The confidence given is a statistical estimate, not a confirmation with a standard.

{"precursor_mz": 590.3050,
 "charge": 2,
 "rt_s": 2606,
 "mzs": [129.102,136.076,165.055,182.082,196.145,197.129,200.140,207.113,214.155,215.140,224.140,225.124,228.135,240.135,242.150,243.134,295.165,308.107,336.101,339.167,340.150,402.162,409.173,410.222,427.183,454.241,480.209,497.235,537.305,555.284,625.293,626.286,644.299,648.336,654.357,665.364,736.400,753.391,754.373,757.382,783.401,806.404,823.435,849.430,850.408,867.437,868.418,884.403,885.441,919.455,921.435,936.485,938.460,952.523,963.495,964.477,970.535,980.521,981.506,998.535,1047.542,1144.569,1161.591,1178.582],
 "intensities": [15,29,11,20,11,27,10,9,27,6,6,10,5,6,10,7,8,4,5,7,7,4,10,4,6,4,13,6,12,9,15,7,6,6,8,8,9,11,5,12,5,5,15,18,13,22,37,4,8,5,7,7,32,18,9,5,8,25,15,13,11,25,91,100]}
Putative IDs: {"QLDSAQKNLY": "high, 99%"}
Mods: none; Theoretical neutral mass: 1178.5932 Da; Precursor error: +1.9 ppm; Matched intensity: 45%; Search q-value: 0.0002; Precursor neutral mass: 1178.595 Da; Stretches of unproven order: Q1-L2, K7-N8
Ions assigned: 136.076 is imm. Y, 182.082 is y1, 200.140 is int. NL-CO, 214.155 is a2, 224.140 is b2-H2O, 225.124 is b2-NH3, 228.135 is int. NL, 242.150 is b2, 295.165 is y2, 339.167 is b3-H2O, 340.150 is b3-NH3, 402.162 is int. DSAQ, 427.183 is b4-NH3, 497.235 is b5-H2O, 537.305 is y4, 625.293 is b6-H2O, 648.336 is y5-NH3, 665.364 is y5, 736.400 is y6, 753.391 is b7-H2O, 754.373 is b7-NH3, 806.404 is y7-NH3, 823.435 is y7, 867.437 is b8-H2O, 868.418 is b8-NH3, 885.441 is b8, 921.435 is y8-NH3, 938.460 is y8, 970.535 is a9, 980.521 is b9-H2O, 981.506 is b9-NH3, 998.535 is b9

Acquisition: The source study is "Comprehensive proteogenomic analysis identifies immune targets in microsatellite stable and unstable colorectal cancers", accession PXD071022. The material is from Homo sapiens. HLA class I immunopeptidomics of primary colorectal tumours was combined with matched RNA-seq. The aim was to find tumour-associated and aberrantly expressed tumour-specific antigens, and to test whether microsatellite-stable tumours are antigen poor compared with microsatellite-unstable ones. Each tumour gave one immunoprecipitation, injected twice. Data were acquired on peptides that had not been treated with a protease. Run on Orbitrap Ascend.